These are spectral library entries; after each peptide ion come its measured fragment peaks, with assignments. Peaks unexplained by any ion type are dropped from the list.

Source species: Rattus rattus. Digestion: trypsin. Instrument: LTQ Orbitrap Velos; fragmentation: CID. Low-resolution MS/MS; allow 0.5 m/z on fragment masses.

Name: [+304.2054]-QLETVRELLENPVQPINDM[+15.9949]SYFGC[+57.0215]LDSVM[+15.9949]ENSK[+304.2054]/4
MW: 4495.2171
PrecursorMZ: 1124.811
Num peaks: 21
451.39 126 y1
652.48 107 y3
693.95 87 b9(2+)
758.78 267 b10(2+)
781.64 112 y4
815.89 446 b11(2+)
864.24 160 b12(2+)
913.61 234 b13(2+)
928.64 356 y5
929.65 144 y5 iso1
977.93 999 b14(2+)
1013.67 87 b6-H2O
1082.95 118 b16(2+)
1140.02 118 b17(2+)
1229.66 92 y8
1272.38 336 y19(2+)
1395.87 79 b21(2+)
1434.39 97 y22(2+)
1491.34 112 y23(2+)
1559.91 87 y11
1629.75 229 b11
Confidence: 0.99

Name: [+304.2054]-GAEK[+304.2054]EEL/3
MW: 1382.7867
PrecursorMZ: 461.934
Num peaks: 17
243.22 145 y2-H2O
261.20 52 y2
362.37 39 b1
372.30 64 y3-H2O
373.32 18 y3-H2O iso1
390.26 33 y3
402.82 20 y4-H2O(2+)
411.75 25 y4(2+)
433.37 91 b2
434.37 13 b2 iso1
476.44 29 y5(2+)
497.93 513 b4(2+)
553.44 31 b5-H2O(2+)
562.41 999 b3 or b5(2+)
618.06 21 b6-H2O(2+)
627.00 935 b6(2+)
822.53 15 y4
Confidence: 0.99

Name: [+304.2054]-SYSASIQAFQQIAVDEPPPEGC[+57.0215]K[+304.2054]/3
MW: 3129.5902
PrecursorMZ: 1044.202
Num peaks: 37
447.86 32 y5(2+)
451.43 34 y1
496.27 40 y6(2+)
544.92 593 y7(2+)
555.40 35 b2
668.33 63 y3
713.42 31 b4
758.65 206 b11(2+)
800.43 29 b5
815.21 476 b12(2+)
850.80 306 b13(2+)
894.53 71 y5
895.57 95 b6-H2O
900.27 121 b14(2+)
913.57 129 b6
914.58 61 b6 iso1
991.57 123 y6
992.67 98 y6 iso1
1088.63 999 y7
1089.61 498 y7 iso1
1112.50 113 b8
1113.67 60 b8 iso1
1199.69 37 y8-H2O
1217.53 64 y8
1218.63 53 y8 iso1
1259.66 142 b9
1332.67 194 y9
1333.65 106 y9 iso1
1387.71 47 b10
1388.76 43 b10 iso1
1414.55 101 y10-NH3
1431.80 44 y10
1432.75 31 y10 iso1
1515.83 33 b11
1628.71 90 b12
1629.81 54 b12 iso1
1699.89 30 b13
Confidence: 0.99

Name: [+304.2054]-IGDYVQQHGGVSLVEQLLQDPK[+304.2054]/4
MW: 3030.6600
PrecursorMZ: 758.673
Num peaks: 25
274.74 45 y2(2+)
451.40 115 y1
452.57 32 y1 iso1
548.41 999 y2
549.42 149 y2 iso1
645.43 32 y3-H2O
663.48 360 y3
664.43 81 y3 iso1
730.12 200 b11(2+)
773.40 83 b12(2+)
774.45 161 y4-NH3
775.63 39 y4-NH3 iso1
791.55 301 y4
792.55 71 y4 iso1
821.21 112 b13-H2O(2+)
830.25 191 b13(2+)
879.75 416 b14(2+)
904.63 163 y5
905.67 56 y5 iso1
943.95 119 b15(2+)
1000.73 36 y6-NH3
1008.32 636 b16(2+)
1064.82 409 b17(2+)
1121.39 160 b18(2+)
1242.91 114 b20(2+)
Confidence: 0.99